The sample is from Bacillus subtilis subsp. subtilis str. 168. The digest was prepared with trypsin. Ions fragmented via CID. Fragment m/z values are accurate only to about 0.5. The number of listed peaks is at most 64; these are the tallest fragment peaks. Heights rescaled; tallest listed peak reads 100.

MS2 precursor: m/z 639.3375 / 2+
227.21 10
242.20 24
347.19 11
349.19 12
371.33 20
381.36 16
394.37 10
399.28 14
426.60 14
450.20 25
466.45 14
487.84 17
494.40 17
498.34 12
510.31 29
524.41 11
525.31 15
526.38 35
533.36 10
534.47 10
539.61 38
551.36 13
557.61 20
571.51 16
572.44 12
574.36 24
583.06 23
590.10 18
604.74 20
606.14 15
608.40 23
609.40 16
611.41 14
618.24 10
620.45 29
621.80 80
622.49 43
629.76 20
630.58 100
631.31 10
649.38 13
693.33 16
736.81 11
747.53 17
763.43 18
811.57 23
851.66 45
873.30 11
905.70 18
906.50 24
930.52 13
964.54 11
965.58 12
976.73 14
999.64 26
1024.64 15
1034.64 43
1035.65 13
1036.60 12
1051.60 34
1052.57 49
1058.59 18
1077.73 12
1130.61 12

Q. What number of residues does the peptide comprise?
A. A total of 12 residues.

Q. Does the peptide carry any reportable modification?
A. No reportable modification.

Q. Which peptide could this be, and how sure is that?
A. ILSLDQGTTSSR (confident, 99%)

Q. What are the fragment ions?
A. parent-H2O^2+ = 630.58, y(8) = 851.66, y(10)^2+ = 526.38, y(10) = 1051.60, b(10)-NH3 = 999.64, y(4) = 450.20, y(6) = 608.40, b(8)-NH3 = 811.57, y(11)^2+ = 583.06, a(4) = 399.28, y(5) = 551.36, y(3) = 349.19, y(9) = 964.54, b(5)-H2O = 524.41, b(2) = 227.21, y(5)-H2O = 533.36

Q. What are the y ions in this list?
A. y3, y4, y5, y6, y8, y9, y10 and y11.